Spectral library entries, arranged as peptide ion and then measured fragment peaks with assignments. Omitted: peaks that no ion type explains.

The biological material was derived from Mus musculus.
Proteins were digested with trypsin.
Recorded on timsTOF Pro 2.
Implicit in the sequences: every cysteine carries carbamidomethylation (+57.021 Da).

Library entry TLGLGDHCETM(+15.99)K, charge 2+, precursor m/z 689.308
> 254.146,"160" "b(3)-H2O"
> 272.157,"268" "b(3)"
> 395.193,"209" "y(3)"
> 497.189,"858" "y(8)²⁺"
> 528.184,"288" "HCET internal"
> 550.244,"999" "y(10)-CH4SO²⁺"
> 582.239,"639" "y(10)²⁺"
> 606.789,"202" "y(11)-CH4SO²⁺"
> 620.267,"270" "y(5)-CH4SO"
> 638.782,"178" "y(11)²⁺"
> 680.784,"277" "p-NH3²⁺"
> 684.263,"162" "y(5)"
> 821.336,"424" "y(6)"
> 854.389,"270" "b(8)"
> 975.369,"165" "y(8)-H2O"
> 983.425,"162" "b(9)"
> 993.381,"503" "y(8)"
> 1163.494,"316" "y(10)"
Conf.: very strong, 99%

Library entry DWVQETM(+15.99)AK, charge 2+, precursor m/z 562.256
> 274.116,"940" "a(2)"
> 284.104,"159" "b(2)-H2O"
> 302.111,"999" "b(2)"
> 365.182,"402" "y(3)"
> 449.168,"162" "ETM(+15.99)A internal"
> 466.230,"279" "y(4)"
> 595.269,"333" "y(5)"
> 659.333,"576" "y(6)-CH4SO"
> 706.309,"448" "y(6)-NH3"
> 723.333,"568" "y(6)"
> 742.314,"161" "b(6)-NH3"
> 822.400,"564" "y(7)"
> 1008.487,"164" "y(8)"
Conf.: very strong, 99%